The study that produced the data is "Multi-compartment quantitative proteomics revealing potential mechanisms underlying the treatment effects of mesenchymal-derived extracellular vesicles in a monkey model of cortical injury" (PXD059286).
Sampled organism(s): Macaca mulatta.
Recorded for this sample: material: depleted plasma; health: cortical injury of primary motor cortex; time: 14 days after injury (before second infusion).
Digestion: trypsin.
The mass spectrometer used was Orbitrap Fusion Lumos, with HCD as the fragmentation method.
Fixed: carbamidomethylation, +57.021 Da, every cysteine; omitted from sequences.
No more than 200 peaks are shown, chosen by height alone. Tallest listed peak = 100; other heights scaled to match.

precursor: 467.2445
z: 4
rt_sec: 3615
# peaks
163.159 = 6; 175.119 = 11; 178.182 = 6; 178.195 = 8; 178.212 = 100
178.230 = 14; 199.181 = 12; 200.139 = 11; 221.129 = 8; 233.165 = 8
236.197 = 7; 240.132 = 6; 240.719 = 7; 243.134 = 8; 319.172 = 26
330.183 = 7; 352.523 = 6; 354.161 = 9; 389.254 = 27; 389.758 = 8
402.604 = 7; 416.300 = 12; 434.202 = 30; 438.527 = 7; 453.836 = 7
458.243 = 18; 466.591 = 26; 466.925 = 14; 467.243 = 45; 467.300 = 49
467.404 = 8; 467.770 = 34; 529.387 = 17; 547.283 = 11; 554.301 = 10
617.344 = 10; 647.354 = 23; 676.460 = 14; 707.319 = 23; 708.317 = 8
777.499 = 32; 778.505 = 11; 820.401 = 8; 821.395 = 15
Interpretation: NLNKGDYKLLCLDGSR
P(correct): 90%
Formula: C79H132N24O26S | Calculated monoisotopic mass: 1864.9465 Da | Cleavages seen: 6 of 15 | Residues the ladder does not order: N1-L9, G14-S15
Peak assignments:
ion	m/z
y1	175.12
a2	200.14
y3	319.17
y6++	354.16
y4	434.20
b8-H2O++	458.24
parent++++	467.24
y5	547.28
y6	707.32
y6 isotope	708.32
y7	820.40